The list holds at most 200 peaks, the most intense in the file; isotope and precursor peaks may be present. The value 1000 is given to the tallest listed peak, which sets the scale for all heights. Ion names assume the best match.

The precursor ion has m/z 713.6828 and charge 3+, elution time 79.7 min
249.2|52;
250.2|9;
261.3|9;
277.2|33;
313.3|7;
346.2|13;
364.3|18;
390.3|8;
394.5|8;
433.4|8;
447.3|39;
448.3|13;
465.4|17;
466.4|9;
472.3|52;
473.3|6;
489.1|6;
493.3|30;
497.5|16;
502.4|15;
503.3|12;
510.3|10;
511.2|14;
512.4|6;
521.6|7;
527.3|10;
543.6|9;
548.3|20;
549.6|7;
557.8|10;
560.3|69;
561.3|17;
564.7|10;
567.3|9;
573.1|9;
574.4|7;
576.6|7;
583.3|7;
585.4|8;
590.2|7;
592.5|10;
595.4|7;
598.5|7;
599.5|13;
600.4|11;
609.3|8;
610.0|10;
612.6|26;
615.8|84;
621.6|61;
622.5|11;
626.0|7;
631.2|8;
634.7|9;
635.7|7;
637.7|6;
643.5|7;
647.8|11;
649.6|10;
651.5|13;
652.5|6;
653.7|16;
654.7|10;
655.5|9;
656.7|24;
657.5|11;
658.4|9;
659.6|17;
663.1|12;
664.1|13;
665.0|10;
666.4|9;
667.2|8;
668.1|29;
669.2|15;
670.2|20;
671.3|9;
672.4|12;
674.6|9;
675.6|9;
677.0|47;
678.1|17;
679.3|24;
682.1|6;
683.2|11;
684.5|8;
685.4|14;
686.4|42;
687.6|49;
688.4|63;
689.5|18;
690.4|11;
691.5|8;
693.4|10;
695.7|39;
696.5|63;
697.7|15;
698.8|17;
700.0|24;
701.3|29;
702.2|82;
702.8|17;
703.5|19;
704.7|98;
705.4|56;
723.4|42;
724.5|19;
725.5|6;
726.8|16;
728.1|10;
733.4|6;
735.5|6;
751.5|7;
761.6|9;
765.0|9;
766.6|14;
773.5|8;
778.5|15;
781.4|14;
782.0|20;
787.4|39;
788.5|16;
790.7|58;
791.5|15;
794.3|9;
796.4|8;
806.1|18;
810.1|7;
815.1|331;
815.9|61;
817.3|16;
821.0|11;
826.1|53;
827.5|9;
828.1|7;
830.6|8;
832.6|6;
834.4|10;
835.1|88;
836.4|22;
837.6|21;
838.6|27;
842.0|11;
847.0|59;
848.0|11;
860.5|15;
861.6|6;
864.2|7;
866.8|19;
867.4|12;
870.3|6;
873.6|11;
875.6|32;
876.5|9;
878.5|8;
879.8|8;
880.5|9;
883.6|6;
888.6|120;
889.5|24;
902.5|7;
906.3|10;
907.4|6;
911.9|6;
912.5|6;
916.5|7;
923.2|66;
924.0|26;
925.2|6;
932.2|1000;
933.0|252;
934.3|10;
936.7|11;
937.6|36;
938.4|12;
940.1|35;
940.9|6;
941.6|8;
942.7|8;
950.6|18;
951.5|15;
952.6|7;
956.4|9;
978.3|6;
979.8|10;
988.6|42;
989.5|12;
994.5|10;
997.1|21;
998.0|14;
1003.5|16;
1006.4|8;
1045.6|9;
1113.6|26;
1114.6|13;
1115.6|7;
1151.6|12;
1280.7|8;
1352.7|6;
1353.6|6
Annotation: 249.2 (a2); 277.2 (b2); 447.3 (y4); 448.3 (y4 13C); 677.0 (b12^2+); 679.3 (b6); 688.4 (y6); 689.5 (y6 13C); 787.4 (y7); 788.5 (y7 13C); 815.1 (y15^2+); 835.1 (b7); 847.0 (b15^2+); 888.6 (y16^2+); 932.2 (y17^2+); 940.1 (b17^2+); 997.1 (b18^2+)
Sequences that fit:
1. YLSFPARGEDSEVQIGENK 0.99
Modified residues: none | Monoisotopic mass: 2138.0280 Da | Cleavages seen: 10 of 18 | Neutral mass: 2138.027 Da | Stretches of unproven order: Y1-L2, P5-A6, G8-E12, Q14-I15, G16-E17

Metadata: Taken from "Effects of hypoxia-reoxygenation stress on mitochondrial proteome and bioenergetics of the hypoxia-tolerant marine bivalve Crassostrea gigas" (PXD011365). The sample material stems from Magallana gigas. Conditions of this sample: material: gill mitochondria; extract: phosphoprotein-enriched mitochondrial proteins. Protease used: trypsin. The fragments were produced by CID. Fragments were measured at unit resolution, so match them within 0.5 m/z.